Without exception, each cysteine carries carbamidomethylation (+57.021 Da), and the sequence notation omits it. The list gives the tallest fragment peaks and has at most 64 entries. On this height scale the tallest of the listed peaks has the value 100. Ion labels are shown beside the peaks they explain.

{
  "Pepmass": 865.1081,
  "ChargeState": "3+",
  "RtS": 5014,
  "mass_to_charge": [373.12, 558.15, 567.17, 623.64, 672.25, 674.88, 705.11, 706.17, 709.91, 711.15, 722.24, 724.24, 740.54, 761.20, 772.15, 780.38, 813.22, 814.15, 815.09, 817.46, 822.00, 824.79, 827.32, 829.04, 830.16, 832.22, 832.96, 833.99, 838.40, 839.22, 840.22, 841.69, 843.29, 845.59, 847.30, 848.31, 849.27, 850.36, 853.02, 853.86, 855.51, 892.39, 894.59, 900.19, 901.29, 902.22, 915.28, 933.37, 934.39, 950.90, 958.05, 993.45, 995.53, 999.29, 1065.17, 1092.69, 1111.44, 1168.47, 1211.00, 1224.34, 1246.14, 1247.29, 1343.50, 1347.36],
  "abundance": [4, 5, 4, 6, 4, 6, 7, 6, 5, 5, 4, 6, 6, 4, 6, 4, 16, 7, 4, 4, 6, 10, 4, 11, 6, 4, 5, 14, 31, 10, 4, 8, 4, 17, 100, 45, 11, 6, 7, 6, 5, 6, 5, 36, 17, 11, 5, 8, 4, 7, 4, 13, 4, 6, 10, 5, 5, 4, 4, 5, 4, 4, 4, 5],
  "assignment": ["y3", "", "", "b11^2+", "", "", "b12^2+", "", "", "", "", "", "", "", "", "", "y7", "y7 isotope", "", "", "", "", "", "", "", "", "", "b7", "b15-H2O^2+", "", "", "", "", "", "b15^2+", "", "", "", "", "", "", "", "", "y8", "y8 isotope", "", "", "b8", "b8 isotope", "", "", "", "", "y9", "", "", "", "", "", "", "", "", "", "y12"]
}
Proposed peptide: NPDDYTQVSLIYANVSPDDILLK 90%
Calculated monoisotopic mass: 2592.2959 Da; Mass error: +2.5 ppm; Bonds covered: 8 of 22; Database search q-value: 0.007

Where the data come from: enzyme=trypsin. Fragmentation by CID. MS2 resolution: low (0.5 m/z tolerance).